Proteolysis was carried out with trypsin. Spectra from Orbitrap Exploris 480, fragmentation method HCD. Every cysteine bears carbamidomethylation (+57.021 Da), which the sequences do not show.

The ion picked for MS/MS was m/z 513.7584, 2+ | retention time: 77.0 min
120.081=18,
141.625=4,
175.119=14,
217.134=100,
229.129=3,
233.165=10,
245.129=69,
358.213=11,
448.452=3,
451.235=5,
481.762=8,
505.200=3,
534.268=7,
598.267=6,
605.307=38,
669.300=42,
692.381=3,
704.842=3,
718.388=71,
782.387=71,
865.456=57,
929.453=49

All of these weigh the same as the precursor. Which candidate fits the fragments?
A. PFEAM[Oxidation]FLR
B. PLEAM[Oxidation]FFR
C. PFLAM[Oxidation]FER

The answer is C. Per candidate, the matched b and y ions number 4 for A, 2 for B and 8 for C.

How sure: 0.99
Peak assignments: 120.081 imm. F; 175.119 y1; 217.134 a2; 245.129 b2; 358.213 b3; 451.235 y3; 481.762 p-CH4SO++; 534.268 y4-CH4SO; 598.267 y4; 605.307 y5-CH4SO; 669.300 y5; 718.388 y6-CH4SO; 782.387 y6; 865.456 y7-CH4SO; 929.453 y7